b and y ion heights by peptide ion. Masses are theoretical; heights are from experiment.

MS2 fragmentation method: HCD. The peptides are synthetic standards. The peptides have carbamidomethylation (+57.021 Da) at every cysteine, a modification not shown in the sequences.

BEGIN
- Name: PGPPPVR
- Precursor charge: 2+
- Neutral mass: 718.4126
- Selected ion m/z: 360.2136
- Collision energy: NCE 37
mz, INTENSITY, label
622.367, 74.02, y6
565.346, 28.00, y5
468.293, 100.00, y4
371.240, 49.00, y3
349.187, 5.00, b4
283.176, 13.00, y5++
274.187, 1.00, y2
252.134, 11.00, b3
234.650, 39.99, y4++
175.119, 49.00, y1
155.081, 47.00, b2
END

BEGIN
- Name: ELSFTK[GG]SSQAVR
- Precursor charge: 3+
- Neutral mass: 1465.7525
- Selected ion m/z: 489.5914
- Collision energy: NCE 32
mz, INTENSITY, label
990.533, 16.00, y8
889.485, 16.00, y7
647.347, 100.00, y6
612.820, 3.00, y10++
578.282, 4.00, b5
569.304, 6.00, y9++
560.315, 52.00, y5
495.770, 32.01, y8++
473.283, 31.01, y4
445.246, 17.00, y7++
345.224, 34.01, y3
280.661, 2.00, y5++
274.187, 15.00, y2
243.134, 9.00, b2
175.119, 21.00, y1
END

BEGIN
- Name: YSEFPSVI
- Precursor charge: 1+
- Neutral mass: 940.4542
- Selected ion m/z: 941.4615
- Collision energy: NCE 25
mz, INTENSITY, label
810.367, 18.99, b7
711.298, 3.00, b6
624.266, 5.00, b5
562.324, 17.00, y5
527.214, 12.00, b4
415.255, 100.00, y4
380.145, 15.00, b3
318.202, 2.00, y3
251.103, 3.00, b2
231.170, 5.00, y2
END

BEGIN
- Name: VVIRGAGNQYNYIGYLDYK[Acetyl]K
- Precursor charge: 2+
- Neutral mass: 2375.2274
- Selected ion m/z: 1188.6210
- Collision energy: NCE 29
mz, INTENSITY, label
1896.960, 42.99, b17
1781.933, 21.00, b16
1668.849, 27.00, b15
1505.786, 27.00, b14
1448.765, 85.01, b13
1335.680, 38.99, b12
1318.668, 10.00, y10
1204.625, 11.00, y9
1172.617, 32.01, b11
1058.574, 26.00, b10
1041.562, 36.01, y8
928.477, 89.01, y7
895.511, 24.00, b9
871.456, 24.00, y6
767.452, 8.00, b8
753.397, 7.00, b14++
708.393, 38.99, y5
668.344, 26.00, b12++
595.309, 52.00, y4
480.282, 97.02, y3
317.218, 100.00, y2
147.113, 11.00, y1
END

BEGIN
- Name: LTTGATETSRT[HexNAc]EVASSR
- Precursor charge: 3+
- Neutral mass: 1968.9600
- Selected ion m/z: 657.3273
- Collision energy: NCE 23
mz, INTENSITY, label
928.945, 14.00, y16++
878.421, 100.00, y15++
827.898, 30.00, y14++
799.387, 7.00, y13++
763.868, 21.00, y12++
726.347, 4.00, b12++
713.344, 7.00, y11++
648.823, 7.00, y10++
648.331, 1.00, y6
598.299, 3.00, y9++
519.289, 2.00, y5
444.245, 3.00, b5
420.220, 3.00, y4
215.139, 25.00, b2
END

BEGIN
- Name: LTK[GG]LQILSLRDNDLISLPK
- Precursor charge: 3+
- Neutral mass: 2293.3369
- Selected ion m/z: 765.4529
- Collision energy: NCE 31
mz, INTENSITY, label
1091.134, 13.00, y18++
1040.610, 47.00, y17++
1014.547, 4.00, y9
969.555, 9.00, b16++
919.541, 100.00, y16++
869.497, 12.00, b14++
862.999, 75.00, y15++
812.954, 12.00, b13++
811.504, 4.00, b6
798.970, 34.01, y14++
742.428, 27.00, y13++
698.420, 7.00, b5
685.886, 25.00, y12++
670.450, 7.00, y6
642.370, 5.00, y11++
585.828, 3.00, y10++
570.361, 10.00, b4
557.366, 3.00, y5
457.277, 24.00, b3
444.282, 11.00, y4
357.250, 8.00, y3
244.166, 93.02, y2
215.139, 18.01, b2
147.113, 10.00, y1
END

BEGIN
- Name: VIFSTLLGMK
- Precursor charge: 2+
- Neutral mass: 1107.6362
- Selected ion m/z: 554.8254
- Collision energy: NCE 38
mz, INTENSITY, label
1009.575, 8.00, y9
896.491, 100.00, y8
749.423, 48.00, y7
662.391, 23.00, y6
561.343, 18.99, y5
448.259, 49.00, y4
360.228, 2.00, b3
335.175, 66.99, y3
278.153, 13.00, y2
213.160, 54.00, b2
147.113, 23.00, y1
END

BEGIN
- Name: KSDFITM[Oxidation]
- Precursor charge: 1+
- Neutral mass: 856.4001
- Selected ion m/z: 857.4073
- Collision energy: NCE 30
mz, INTENSITY, label
692.361, 31.01, b6
591.314, 100.00, b5
527.253, 9.00, y4
478.230, 33.01, b4
380.185, 10.00, y3
331.161, 33.01, b3
267.101, 37.99, y2
216.134, 7.00, b2
166.053, 6.00, y1
END

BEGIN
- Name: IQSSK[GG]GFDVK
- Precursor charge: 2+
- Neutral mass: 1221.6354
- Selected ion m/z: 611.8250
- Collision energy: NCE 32
mz, INTENSITY, label
1109.559, 7.00, y9
981.500, 100.00, y8
977.469, 3.00, b8
894.468, 16.00, y7
807.436, 11.00, y6
658.352, 2.00, b5
565.298, 28.00, y5
555.283, 5.00, y9++
508.277, 5.00, y4
491.254, 2.00, y8++
447.738, 2.00, y7++
404.222, 1.00, y6++
361.208, 9.00, y3
329.182, 6.00, b3
246.181, 36.01, y2
242.150, 35.01, b2
147.113, 17.00, y1
END

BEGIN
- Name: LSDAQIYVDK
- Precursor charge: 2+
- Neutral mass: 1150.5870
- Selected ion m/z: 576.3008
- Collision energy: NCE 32
mz, INTENSITY, label
1038.510, 100.00, y9
951.478, 91.99, y8
836.451, 41.99, y7
791.393, 1.00, b7
765.414, 29.00, y6
637.356, 45.00, y5
628.330, 4.00, b6
524.271, 75.98, y4
515.246, 18.99, b5
476.243, 5.00, y8++
387.187, 10.00, b4
383.211, 1.00, y6++
361.208, 33.01, y3
316.150, 31.01, b3
262.140, 45.00, y2
201.123, 66.02, b2
147.113, 16.00, y1
END